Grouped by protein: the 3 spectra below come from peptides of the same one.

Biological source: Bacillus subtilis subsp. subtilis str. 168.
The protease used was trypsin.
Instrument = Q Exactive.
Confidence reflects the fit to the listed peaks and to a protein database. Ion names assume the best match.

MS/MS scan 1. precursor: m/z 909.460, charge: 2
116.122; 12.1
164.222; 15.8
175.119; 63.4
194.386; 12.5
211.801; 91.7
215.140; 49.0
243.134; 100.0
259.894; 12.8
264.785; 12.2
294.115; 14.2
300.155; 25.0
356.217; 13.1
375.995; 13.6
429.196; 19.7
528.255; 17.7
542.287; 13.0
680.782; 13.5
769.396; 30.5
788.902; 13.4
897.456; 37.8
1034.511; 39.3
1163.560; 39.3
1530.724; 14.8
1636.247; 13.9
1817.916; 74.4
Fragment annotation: 175.119 [y_1] | 528.255 [y_4] | 769.396 [y_6] | 897.456 [y_7] | 1034.511 [y_8] | 1163.560 [y_9] | 243.134 [b_2] | 356.217 [b_3] | 542.287 [b_5] | 215.140 [a_2] | 1817.916 [p] | 300.155 [int(ELG)] | 429.196 [int(ELGE)]
Top candidate: IELGEIEHQLQTHDR
P(correct): 0.99
Other contenders: n/a

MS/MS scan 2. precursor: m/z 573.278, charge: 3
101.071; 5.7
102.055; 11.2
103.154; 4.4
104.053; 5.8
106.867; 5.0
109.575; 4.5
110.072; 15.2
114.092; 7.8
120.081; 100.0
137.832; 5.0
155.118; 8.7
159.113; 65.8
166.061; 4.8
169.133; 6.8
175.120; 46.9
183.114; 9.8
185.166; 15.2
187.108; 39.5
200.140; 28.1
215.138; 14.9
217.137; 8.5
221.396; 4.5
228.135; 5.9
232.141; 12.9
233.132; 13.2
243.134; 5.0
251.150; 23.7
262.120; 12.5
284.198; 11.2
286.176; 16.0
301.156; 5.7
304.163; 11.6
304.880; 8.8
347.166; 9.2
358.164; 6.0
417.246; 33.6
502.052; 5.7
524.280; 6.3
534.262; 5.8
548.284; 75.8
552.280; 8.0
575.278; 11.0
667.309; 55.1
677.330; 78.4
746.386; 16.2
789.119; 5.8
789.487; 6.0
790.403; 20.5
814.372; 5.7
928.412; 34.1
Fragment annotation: 175.120 [y_1] | 304.163 [y_2] | 417.246 [y_3] | 548.284 [y_4] | 677.330 [y_5] | 790.403 [y_6] | 251.150 [b_2] | 552.280 [b_5] | 667.309 [b_6] | 814.372 [b_7] | 928.412 [b_8] | 534.262 [b_5-18] | 524.280 [a_5] | 159.113 [int(SV-28)] | 187.108 [int(SV)] | 200.140 [int(NI-28)] | 215.138 [int(IE-28)] | 228.135 [int(NI)] | 243.134 [int(IE)] | 262.120 [int(FN)] | 102.055 [imm E] | 104.053 [imm M] | 110.072 [imm H] | 120.081 [imm F]
Top candidate: IHDSVDFNIEMIER
P(correct): 0.99
Other contenders: n/a

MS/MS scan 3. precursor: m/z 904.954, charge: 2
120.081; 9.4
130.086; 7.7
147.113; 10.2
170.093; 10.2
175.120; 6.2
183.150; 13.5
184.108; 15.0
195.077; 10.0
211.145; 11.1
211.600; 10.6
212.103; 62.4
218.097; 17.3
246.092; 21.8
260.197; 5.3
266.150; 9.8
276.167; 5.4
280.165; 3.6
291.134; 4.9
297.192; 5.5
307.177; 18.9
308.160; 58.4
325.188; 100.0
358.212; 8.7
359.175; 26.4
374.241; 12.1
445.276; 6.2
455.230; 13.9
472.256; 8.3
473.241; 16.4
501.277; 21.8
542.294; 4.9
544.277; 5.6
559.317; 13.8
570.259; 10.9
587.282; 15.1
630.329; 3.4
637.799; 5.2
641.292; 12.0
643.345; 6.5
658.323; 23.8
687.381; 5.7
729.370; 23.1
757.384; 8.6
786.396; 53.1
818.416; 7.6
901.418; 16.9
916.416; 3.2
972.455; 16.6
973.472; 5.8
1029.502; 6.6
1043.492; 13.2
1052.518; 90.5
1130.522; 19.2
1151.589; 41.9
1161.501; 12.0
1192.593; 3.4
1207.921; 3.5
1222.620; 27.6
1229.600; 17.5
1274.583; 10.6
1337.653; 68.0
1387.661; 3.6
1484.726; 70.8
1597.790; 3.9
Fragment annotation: 147.113 [y_1] | 260.197 [y_2] | 374.241 [y_3] | 445.276 [y_4] | 559.317 [y_5] | 687.381 [y_6] | 818.416 [y_7] | 1052.518 [y_9] | 1151.589 [y_10] | 1222.620 [y_11] | 1337.653 [y_12] | 1484.726 [y_13] | 1597.790 [y_14] | 212.103 [b_2] | 325.188 [b_3] | 472.256 [b_4] | 587.282 [b_5] | 658.323 [b_6] | 757.384 [b_7] | 130.086 [y_1-17] | 542.294 [y_5-17] | 195.077 [b_2-17] | 307.177 [b_3-18] | 308.160 [b_3-17] | 455.230 [b_4-17] | 570.259 [b_5-17] | 641.292 [b_6-17] | 973.472 [b_9-18] | 184.108 [a_2] | 297.192 [a_3] | 630.329 [a_6] | 183.150 [int(PL-28)] | 211.145 [int(PL)] | 358.212 [int(PLF)] | 473.241 [int(PLFD)] | 544.277 [int(PLFDA)] | 643.345 [int(PLFDAV)] | 120.081 [imm F]
Top candidate: NPLFDAVFSMQNANIK
P(correct): 0.99
Other contenders: n/a

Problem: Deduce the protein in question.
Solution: Surfactin synthase subunit 1 (srfAA, P27206).